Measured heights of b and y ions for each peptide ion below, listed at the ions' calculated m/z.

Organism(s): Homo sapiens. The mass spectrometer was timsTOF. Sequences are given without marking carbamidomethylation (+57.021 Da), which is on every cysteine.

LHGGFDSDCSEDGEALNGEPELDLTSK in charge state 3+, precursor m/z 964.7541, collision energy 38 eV
(365.19 25) [b4+]
(448.28 40) [y4+]
(451.75 59) [y8++]
(563.30 32) [y5+]
(627.29 24) [b6+]
(660.74 40) [b12++]
(676.39 53) [y6+]
(714.32 27) [b7+]
(753.78 32) [b14++]
(758.38 27) [y14++]
(789.29 100) [b15++]
(829.35 31) [b8+]
(845.84 30) [b16++]
(902.48 43) [y8+]
(902.86 63) [b17++]
(989.38 27) [b9+]
(995.89 13) [b19++]
(1076.41 10) [b10+]
(1088.55 13) [y10+]
(1202.59 28) [y11+]
(1377.50 9) [b13+]
(1577.58 21) [b15+]

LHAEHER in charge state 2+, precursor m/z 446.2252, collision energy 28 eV
(251.15 82) [b2+]
(322.19 92) [b3+]
(441.22 100) [y3+]
(570.26 55) [y4+]
(588.29 56) [b5+]
(641.30 38) [y5+]
(717.33 58) [b6+]

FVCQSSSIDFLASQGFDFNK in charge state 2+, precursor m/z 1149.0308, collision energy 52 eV
(407.17 36) [b3+]
(523.25 32) [y4+]
(622.27 35) [b5+]
(670.32 20) [y5+]
(727.34 100) [y6+]
(796.33 28) [b7+]
(855.40 30) [y7+]
(909.41 26) [b8+]
(942.43 35) [y8+]
(1013.47 41) [y9+]
(1126.55 61) [y10+]
(1171.51 14) [b10+]
(1273.62 44) [y11+]

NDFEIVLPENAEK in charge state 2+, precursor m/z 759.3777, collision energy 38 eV
(230.08 25) [b2+]
(347.19 22) [y3+]
(377.15 20) [b3+]
(461.24 6) [y4+]
(506.19 72) [b4+]
(590.28 24) [y5+]
(619.27 21) [b5+]
(687.33 79) [y6+]
(718.34 18) [b6+]
(800.41 70) [y7+]
(831.42 8) [b7+]
(899.48 100) [y8+]
(1012.57 36) [y9+]
(1141.61 16) [y10+]
(1288.68 2) [y11+]

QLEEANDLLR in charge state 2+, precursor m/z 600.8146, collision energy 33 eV
(242.15 44) [b2+]
(288.20 71) [y2+]
(401.29 100) [y3+]
(500.24 40) [b4+]
(516.31 17) [y4+]
(630.36 41) [y5+]
(701.39 58) [y6+]
(830.44 39) [y7+]
(959.48 54) [y8+]
(1072.56 31) [y9+]

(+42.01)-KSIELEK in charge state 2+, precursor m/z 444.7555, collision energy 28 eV
(258.14 25) [b2+]
(371.23 16) [b3+]
(389.24 21) [y3+]
(500.27 39) [b4+]
(518.28 26) [y4+]
(613.36 11) [b5+]
(631.37 100) [y5+]
(718.40 13) [y6+]
(742.40 6) [b6+]

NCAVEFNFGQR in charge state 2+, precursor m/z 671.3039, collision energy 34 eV
(175.12 27) [y1+]
(275.08 63) [b2+]
(303.18 9) [y2+]
(346.12 81) [b3+]
(360.20 33) [y3+]
(445.19 26) [b4+]
(507.27 34) [y4+]
(574.23 14) [b5+]
(621.31 87) [y5+]
(721.30 31) [b6+]
(768.38 30) [y6+]
(897.42 100) [y7+]
(996.49 66) [y8+]
(1067.53 90) [y9+]
(1227.56 15) [y10+]

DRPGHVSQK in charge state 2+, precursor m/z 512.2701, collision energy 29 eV
(272.14 75) [b2+]
(362.20 45) [y3+]
(426.21 48) [b4+]
(461.27 80) [y4+]
(563.27 45) [b5+]
(662.34 100) [b6+]
(749.37 98) [b7+]
(752.40 32) [y7+]
(877.43 65) [b8+]

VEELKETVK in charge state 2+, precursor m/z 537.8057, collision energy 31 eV
(347.23 100) [y3+]
(476.27 13) [y4+]
(604.37 13) [y5+]
(717.45 34) [y6+]
(829.43 44) [b7+]
(846.49 40) [y7+]
(928.50 19) [b8+]
(975.54 47) [y8+]

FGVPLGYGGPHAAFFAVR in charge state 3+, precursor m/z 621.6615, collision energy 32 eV
(205.10 62) [b2+]
(304.17 67) [b3+]
(492.29 65) [y4+]
(639.36 85) [y5+]
(675.34 83) [y13++]
(710.40 84) [y6+]
(731.88 88) [y14++]
(780.41 100) [y15++]
(781.44 69) [y7+]
(1015.55 45) [y9+]
(1129.59 51) [y11+]

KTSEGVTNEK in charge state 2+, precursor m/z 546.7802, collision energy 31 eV
(446.22 100) [b4+]
(491.25 82) [y4+]
(602.31 55) [b6+]
(647.34 90) [y6+]
(776.38 66) [y7+]
(863.41 70) [y8+]
(946.45 31) [b9+]
(964.46 75) [y9+]